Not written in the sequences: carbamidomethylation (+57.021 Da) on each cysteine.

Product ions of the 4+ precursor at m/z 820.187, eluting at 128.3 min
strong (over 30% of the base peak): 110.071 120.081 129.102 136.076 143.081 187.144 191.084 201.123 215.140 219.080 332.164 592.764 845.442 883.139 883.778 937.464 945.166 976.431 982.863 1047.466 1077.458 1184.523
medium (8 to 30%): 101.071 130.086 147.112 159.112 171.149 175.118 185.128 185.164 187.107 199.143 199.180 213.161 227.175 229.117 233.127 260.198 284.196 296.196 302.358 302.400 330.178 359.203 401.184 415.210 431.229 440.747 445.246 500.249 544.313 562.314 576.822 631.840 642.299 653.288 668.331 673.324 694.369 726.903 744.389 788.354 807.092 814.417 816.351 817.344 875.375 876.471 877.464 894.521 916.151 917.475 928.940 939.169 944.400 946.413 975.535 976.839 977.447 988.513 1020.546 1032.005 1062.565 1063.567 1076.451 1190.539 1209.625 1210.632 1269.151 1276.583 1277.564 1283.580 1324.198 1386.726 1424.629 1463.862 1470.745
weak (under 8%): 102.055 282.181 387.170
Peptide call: SMILSVLDTSLQRPAGLIVVHATSN[Deamidated]GQEPSR (confidence 98%)
PTMs: deamidation on N25; Molecular formula: C140H237N41O47S; Share of listed intensity explained: 54%; Observed mass: 3276.719 Da; Stretches of unproven order: S1-M2, T9-S10, L11-R13, P14-V19, G26-E28, P29-S30
Assignments:
m/z 101.071: Imm-Q
m/z 102.055: Imm-E
m/z 110.071: Imm-H
m/z 159.112: internal-SV-CO
m/z 171.149: internal-VV-CO
m/z 175.118: y1
m/z 185.164: internal-VL-CO
m/z 187.107: internal-SV
m/z 191.084: a2
m/z 199.143: internal-VV
m/z 199.180: internal-IL-CO
m/z 201.123: internal-LS
m/z 213.161: internal-VL
m/z 219.080: b2
m/z 227.175: internal-IL
m/z 229.117: internal-LD
m/z 284.196: internal-GLI
m/z 332.164: b3
m/z 359.203: y3
m/z 445.246: b4
m/z 592.764: y11++
m/z 642.299: y12++
m/z 673.324: y6
m/z 744.389: y21+++
m/z 788.354: y7
m/z 807.092: y23+++
m/z 845.442: y24+++
m/z 875.375: y8
m/z 883.139: y25+++
m/z 916.151: y26+++
m/z 917.475: y18++
m/z 945.166: y27+++
m/z 976.431: y9
m/z 977.447: y9 isotope
m/z 982.863: y28+++
m/z 1020.546: y29+++
m/z 1047.466: y10
m/z 1184.523: y11
m/z 1283.580: y12
m/z 1324.198: y25++
m/z 1386.726: b27-H2O++

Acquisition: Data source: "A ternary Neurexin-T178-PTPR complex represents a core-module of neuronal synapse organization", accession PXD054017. The study's record names Mus musculus and Rattus norvegicus. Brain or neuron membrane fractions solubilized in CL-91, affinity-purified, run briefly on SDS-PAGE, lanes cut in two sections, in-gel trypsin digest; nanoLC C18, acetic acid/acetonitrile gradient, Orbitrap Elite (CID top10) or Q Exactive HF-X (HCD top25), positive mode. Proteins were proteolysed with trypsin. The data were collected using HCD fragmentation.